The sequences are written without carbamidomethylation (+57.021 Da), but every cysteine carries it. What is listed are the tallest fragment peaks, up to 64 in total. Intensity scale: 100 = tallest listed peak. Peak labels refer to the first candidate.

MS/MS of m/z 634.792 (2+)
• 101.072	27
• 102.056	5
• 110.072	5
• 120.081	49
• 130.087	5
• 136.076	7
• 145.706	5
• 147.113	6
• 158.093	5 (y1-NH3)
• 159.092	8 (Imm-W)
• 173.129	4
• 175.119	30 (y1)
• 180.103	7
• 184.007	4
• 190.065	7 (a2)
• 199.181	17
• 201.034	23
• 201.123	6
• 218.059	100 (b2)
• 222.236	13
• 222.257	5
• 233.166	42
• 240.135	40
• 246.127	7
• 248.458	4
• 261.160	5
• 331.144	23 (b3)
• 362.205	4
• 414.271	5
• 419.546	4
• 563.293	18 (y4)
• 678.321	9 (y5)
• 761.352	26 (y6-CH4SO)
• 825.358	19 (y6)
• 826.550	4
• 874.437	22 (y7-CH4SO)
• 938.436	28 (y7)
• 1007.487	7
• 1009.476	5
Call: GCLLM[+15.9949]DTTWR
How sure: confident
Bonds covered: 6 of 9
Neutral mass: 1267.569 Da

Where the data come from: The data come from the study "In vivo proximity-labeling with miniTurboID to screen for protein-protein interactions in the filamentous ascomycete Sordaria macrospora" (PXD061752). The sample derives from Sordaria macrospora. Conditions of this sample: material: mycelium, biotin affinity-enriched proteins; medium: Biomalt maize medium. Enzyme: trypsin. Instrument = Q Exactive HF. Peaks come from MaxQuant's processed lists, in which most multiply charged fragments are given as 1+.